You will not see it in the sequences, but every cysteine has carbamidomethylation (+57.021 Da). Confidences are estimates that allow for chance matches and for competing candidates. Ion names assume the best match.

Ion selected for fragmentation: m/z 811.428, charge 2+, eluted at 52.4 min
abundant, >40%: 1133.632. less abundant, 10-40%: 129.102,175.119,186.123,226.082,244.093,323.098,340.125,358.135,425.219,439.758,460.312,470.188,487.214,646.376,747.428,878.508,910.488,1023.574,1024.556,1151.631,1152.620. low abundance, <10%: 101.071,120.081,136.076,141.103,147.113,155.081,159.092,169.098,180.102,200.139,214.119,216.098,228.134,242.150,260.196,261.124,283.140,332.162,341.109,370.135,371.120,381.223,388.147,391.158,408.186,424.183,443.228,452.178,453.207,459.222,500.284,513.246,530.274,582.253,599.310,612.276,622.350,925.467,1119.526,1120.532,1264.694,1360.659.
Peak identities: [(147.113, "y1 +K"), (260.196, "y2 +I"), (460.312, "y4 +TV"), (646.376, "y6 +GE"), (747.428, "y7 +T"), (910.488, "y8 +Y"), (1023.574, "y9 +L"), (1151.631, "y10 +Q"), (244.093, "b2 +EN"), (358.135, "b3 +N"), (129.102, "y1-H2O"), (226.082, "b2-H2O"), (340.125, "b3-H2O"), (341.109, "b3-NH3"), (453.207, "b4-H2O"), (582.253, "b5-NH3"), (216.098, "a2"), (200.139, "int(NI-CO)"), (228.134, "int(NI)"), (242.150, "int(IQ)"), (101.071, "Q immonium"), (136.076, "Y immonium")]
Proposed sequence: ENNIQLYTGETVIK
Posterior probability: 0.99
Mods: none; Calculated mass: 1620.8359 Da; Backbone bonds with an ion: 10 of 13; Measured neutral mass: 1620.841 Da; Residues whose order the peaks leave open: E1-N2, G9-E10, T11-V12

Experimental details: Organism: Bacillus amyloliquefaciens. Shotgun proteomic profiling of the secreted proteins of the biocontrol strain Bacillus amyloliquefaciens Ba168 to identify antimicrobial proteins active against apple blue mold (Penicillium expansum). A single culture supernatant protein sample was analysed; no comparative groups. Experimental condition: strain: Ba168 (CGMCC 6462); material: culture supernatant proteins; medium: inorganic nitrogen medium (glucose, ammonium sulfate); time: 72 h; extract: ammonium sulfate precipitate, tryptic digest. The digest was prepared with trypsin. Source instrument: Q Exactive.